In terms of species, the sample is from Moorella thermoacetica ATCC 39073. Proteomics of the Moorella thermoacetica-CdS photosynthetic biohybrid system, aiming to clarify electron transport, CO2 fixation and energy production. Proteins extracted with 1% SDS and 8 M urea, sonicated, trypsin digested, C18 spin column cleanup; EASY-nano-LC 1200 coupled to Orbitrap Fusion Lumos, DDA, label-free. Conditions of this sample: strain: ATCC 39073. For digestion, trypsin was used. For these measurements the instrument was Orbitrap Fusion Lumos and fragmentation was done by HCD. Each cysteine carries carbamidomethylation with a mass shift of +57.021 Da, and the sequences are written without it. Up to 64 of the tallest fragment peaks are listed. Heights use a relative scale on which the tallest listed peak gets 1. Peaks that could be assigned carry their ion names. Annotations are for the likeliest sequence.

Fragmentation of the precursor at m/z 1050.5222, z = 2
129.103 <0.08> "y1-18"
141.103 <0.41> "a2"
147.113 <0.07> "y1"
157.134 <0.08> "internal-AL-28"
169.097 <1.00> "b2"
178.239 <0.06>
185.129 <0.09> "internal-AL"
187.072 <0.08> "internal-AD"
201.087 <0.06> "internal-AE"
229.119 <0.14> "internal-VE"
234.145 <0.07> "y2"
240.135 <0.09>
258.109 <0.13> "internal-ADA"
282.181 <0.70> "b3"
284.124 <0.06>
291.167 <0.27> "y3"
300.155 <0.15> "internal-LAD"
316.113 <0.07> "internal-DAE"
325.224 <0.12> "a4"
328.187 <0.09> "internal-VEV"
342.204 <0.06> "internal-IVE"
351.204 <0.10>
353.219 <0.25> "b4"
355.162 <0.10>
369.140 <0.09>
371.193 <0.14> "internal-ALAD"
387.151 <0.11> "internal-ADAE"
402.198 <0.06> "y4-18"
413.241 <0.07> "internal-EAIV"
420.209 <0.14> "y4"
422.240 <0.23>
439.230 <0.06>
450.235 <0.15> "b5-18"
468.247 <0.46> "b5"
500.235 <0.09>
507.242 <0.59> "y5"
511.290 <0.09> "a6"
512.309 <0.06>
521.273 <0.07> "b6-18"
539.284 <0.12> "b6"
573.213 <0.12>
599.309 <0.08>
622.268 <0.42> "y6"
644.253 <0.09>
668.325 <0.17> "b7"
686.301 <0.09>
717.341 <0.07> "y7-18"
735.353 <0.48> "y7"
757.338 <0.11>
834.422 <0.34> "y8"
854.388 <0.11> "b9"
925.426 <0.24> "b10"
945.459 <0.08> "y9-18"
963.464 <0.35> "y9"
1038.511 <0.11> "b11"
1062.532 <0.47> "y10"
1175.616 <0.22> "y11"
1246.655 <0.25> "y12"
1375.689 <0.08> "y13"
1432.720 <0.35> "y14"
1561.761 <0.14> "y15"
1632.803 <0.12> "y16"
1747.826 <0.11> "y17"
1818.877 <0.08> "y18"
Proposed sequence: PALADAEGEAIVEVLDSEGSK (confidence 0.99)
Calculated mass: 2099.0270 Da | Precursor error: +1.4 ppm | Matched intensity: 88% | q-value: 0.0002 | Taxon: Moorella thermoacetica | Residues the ladder does not order: P1-A2